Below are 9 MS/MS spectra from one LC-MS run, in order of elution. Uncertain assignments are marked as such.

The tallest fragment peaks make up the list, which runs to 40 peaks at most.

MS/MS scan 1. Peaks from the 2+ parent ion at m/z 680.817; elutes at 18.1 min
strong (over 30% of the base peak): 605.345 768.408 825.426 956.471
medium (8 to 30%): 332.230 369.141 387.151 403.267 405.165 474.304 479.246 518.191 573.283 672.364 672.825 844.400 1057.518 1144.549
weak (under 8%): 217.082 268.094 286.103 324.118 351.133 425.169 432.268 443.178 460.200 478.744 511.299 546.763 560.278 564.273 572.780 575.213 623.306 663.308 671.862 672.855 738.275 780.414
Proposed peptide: DTSTMGYMAAK[Carbamidomethyl]K
Estimated confidence: fair
Assigned peaks: 825.426 [y7], 605.345 [y5], 956.471 [y8], 768.408 [y6], 387.151 [b4-H2O], 474.304 [y4], 1057.518 [y9], 1144.549 [y10], 403.267 [y3], 518.191 [b5-H2O], 332.230 [y2], 405.165 [b4], 286.103 [b3-H2O], 572.780 [y10++], 575.213 [b6-H2O], 623.306 [y11++], 738.275 [b7-H2O], 217.082 [b2]

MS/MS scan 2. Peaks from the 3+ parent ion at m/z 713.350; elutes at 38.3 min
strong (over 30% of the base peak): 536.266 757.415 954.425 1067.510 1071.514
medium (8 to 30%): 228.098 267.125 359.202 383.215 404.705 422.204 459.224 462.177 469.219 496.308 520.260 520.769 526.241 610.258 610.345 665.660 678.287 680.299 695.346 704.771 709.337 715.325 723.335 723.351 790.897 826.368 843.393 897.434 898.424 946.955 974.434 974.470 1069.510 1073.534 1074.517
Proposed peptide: GSTVDTHQQIPGC[Carbamidomethyl]FNIAHR
Estimated confidence: firm
Formula: C90H140N30O29S | Bonds covered: 11 of 18 | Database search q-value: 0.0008 | Cleavage: one end was not made by the enzyme | Residues the ladder does not order: G1-T3, D5-Q8, A17-R19
Assigned peaks: 1071.514 [y9], 536.266 [y9++], 954.425 [b9], 1067.510 [b10], 757.415 [y6], 974.470 [y8], 897.434 [y15++], 826.368 [b8], 610.345 [y5], 459.224 [y7++], 1069.510 [precursor++], 383.215 [y3], 228.098 [b3-H2O], 946.955 [y16++], 680.299 [b7-H2O], 496.308 [y4], 462.177 [internal PGC[Carbamidomethyl]F]

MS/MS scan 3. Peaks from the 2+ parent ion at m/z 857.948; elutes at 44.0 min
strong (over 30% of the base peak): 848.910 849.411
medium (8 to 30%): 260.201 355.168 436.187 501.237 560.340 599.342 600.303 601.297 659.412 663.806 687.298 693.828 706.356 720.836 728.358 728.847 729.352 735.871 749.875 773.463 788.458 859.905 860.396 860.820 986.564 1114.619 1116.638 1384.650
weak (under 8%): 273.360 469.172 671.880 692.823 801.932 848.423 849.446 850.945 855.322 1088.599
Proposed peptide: VESGQVQNVNVSNIVK picked at isotope +1
Estimated confidence: fair
Also possible: VESGQVQ[Deamidated]NVNVSNIVK (speculative)
Assigned peaks (best match): 560.340 [y5], 728.358 [b7], 501.237 [b5], 1114.619 [y10], 659.412 [y6], 600.303 [b6], 986.564 [y9], 773.463 [y7], 355.168 [b4-H2O]

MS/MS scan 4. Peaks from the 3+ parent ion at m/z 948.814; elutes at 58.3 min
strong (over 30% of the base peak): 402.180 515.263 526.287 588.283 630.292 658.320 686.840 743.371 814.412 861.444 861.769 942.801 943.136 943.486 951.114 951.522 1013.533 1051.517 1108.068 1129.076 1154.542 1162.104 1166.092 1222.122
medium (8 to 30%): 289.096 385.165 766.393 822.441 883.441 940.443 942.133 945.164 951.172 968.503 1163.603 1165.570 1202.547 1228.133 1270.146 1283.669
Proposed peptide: YTHLDIAGSGGELPHSPTGRPIPALC[Carbamidomethyl]Q
Estimated confidence: good
Formula: C124H194N36O39S | Bonds covered: 7 of 26 | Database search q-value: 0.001 | Cleavage: one end was not made by the enzyme | Residues the ladder does not order: Y1-H3, G8-E12, L13-I22, P23-Q27
Assigned peaks: 943.136 [precursor-NH3+++], 743.371 [b6], 402.180 [b3], 1222.122 [y24++], 588.283 [y5], 1108.068 [y22++], 1051.517 [y21++], 630.292 [b5], 515.263 [b4], 814.412 [b7], 942.801 [precursor-H2O+++], 1129.076 [b22++], 822.441 [y15++], 289.096 [y2-H2O], 1165.570 [y23++], 940.443 [b9-H2O]

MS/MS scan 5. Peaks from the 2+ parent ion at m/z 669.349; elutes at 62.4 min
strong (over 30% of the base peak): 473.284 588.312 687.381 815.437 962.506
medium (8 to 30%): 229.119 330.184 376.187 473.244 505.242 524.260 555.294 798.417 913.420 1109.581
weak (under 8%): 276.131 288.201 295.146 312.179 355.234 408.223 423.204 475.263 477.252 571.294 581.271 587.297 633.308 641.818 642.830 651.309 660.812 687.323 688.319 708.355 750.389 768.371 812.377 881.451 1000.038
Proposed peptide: EVFFQVN[Deamidated]GQLR
Estimated confidence: firm
Formula: C61H92N16O18 | Bonds covered: 7 of 10 | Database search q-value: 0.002 | Residues the ladder does not order: E1-V2, G8-Q9, L10-R11
Assigned peaks: 588.312 [y5], 687.381 [y6], 815.437 [y7], 962.506 [y8], 473.284 [y4], 1109.581 [y9], 376.187 [b3], 798.417 [y7-NH3], 229.119 [b2], 473.244 [y8-NH3++], 555.294 [y9++], 505.242 [b4-H2O], 423.204 [internal FFQ], 633.308 [b5-H2O], 750.389 [b6], 295.146 [internal FF], 408.223 [y7++], 651.309 [b5], 288.201 [y2]

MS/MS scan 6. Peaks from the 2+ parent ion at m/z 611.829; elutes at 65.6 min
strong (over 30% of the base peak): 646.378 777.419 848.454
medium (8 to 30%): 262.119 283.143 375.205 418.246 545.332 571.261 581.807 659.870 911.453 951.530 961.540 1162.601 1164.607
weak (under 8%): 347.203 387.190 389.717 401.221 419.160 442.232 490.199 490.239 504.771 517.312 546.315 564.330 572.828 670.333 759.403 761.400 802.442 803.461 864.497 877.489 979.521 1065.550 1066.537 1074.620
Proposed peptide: unidentified

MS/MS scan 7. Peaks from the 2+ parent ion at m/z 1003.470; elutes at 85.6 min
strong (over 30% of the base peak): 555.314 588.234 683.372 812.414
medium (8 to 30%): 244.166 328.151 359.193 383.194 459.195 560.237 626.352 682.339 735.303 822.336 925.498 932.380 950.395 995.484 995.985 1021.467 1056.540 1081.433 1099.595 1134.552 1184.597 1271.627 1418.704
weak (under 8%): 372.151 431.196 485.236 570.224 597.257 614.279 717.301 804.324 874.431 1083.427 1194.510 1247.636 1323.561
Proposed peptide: LSDVEFN[Deamidated]QM[Oxidation]LEGAPVDPK
Estimated confidence: tentative
Also possible: LSDVEFNQ[Deamidated]M[Oxidation]LEGAPVDPK (speculative)
Positional isomers that this scan does not fully resolve.
Assigned peaks (best match): 555.314 [y5], 683.372 [y7], 812.414 [y8], 925.498 [y9], 359.193 [y3], 244.166 [y2], 626.352 [y6], 383.194 [internal APVD]

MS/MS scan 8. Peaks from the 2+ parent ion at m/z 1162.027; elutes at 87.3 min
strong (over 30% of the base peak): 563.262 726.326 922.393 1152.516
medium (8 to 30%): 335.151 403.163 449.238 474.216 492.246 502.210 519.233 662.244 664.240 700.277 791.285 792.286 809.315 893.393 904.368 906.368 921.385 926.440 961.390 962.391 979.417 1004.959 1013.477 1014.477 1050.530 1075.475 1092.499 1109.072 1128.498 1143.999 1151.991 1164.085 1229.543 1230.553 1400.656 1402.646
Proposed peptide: QWGFC[Carbamidomethyl]ELGITDSTTYDIC[Carbamidomethyl]R picked at isotope +1
Estimated confidence: fair
Also possible: Q[Deamidated]WGFC[Carbamidomethyl]ELGITDSTTYDIC[Carbamidomethyl]R (speculative)
The 1 Da shift has two readings: isotope or deamidation.
Assigned peaks (best match): 1152.516 [precursor-H2O++], 563.262 [y4], 726.326 [y5], 519.233 [b4], 792.286 [b6-NH3 isotope], 791.285 [b6-NH3], 502.210 [b4-NH3], 335.151 [y2], 904.368 [b7-NH3], 662.244 [b5-NH3], 962.391 [b8-NH3 isotope], 961.390 [b8-NH3], 403.163 [internal C[Carbamidomethyl]EL], 893.393 [y15-H2O++]

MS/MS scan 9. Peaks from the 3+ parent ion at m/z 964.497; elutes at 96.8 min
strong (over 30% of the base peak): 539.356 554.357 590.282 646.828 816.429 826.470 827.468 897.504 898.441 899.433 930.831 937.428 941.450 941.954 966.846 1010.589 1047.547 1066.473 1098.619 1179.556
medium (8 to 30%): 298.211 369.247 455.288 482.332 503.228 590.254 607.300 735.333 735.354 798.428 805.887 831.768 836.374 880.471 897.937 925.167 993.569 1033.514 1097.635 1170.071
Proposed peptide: unassigned

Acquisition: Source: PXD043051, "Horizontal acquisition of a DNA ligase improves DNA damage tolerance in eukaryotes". Derived from Adineta vaga. The sample: material: whole animal soluble protein extract. Cleavage enzyme: trypsin. MS instrument: timsTOF Pro.